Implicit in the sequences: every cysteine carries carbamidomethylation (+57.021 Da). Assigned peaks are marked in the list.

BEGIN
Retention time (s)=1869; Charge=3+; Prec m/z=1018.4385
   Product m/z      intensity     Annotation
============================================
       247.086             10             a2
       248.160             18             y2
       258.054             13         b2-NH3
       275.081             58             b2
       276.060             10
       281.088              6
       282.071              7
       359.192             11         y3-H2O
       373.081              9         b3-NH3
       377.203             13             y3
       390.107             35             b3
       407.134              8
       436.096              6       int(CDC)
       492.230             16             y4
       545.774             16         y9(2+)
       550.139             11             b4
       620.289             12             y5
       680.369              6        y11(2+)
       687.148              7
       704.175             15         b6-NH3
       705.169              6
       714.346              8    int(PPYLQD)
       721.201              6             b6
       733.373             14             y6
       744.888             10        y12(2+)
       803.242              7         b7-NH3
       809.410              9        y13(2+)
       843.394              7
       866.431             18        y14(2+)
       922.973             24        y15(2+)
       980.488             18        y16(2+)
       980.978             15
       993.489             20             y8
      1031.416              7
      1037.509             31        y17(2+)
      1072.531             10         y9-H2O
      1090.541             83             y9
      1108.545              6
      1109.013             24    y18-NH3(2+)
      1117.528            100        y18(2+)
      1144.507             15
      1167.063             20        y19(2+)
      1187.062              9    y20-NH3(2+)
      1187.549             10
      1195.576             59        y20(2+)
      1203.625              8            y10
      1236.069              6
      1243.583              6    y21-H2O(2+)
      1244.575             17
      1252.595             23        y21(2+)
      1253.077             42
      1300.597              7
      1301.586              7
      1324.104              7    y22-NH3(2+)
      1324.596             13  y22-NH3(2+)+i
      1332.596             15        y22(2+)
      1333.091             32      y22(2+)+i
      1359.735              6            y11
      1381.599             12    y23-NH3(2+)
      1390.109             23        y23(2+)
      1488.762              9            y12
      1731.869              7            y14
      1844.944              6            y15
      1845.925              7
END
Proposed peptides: {"NCDCNGVCNDLNEERLPPYLQDETK": "99%"}
Modified residues: only the fixed ones
Molecular formula: C123H193N37O48S3
Monoisotopic mass: 3052.2961 Da
Bonds covered: 21 of 24
Precursor neutral mass: 3052.294 Da
Stretches of unproven order: N1-C2, P18-Y19, T24-K25

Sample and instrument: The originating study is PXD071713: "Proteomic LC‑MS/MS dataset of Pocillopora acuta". The analysed material came from Pocillopora acuta. Protease used: trypsin. The peptide ions were fragmented by HCD; the mass spectrometer was Q Exactive HF.